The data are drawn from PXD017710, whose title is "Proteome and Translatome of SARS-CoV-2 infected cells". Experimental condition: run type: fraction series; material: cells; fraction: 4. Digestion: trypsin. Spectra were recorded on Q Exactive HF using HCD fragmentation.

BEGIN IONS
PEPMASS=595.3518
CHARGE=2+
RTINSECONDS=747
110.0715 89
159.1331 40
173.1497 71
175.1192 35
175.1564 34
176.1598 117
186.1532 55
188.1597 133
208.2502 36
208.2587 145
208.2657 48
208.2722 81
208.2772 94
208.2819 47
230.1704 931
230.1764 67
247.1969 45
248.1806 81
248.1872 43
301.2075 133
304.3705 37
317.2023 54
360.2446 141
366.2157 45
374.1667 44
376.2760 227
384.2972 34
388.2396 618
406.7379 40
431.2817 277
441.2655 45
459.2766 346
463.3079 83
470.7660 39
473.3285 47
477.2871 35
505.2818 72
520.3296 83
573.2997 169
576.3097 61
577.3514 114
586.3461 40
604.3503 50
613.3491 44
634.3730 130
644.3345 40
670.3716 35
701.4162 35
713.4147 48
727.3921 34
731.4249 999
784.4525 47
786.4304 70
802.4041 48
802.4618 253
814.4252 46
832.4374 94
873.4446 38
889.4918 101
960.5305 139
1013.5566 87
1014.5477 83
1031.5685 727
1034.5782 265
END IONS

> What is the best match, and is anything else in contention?
(tmt)-QTPGGGSK(tmt), 99%

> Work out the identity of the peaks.
whole tag: 230.17
y6^2: 366.22
y1: 376.28
a2: 431.28
b2-H2O: 441.27
b2: 459.28
y2: 463.31
y3: 520.33
y4: 577.35
prec-H2O^2: 586.35
b4: 613.35
y5: 634.37
b5: 670.37
y6-H2O: 713.41
b6: 727.39
y6: 731.42
a7: 786.43
b7: 814.43

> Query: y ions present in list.
y1, y2, y3, y4, y5 and y6.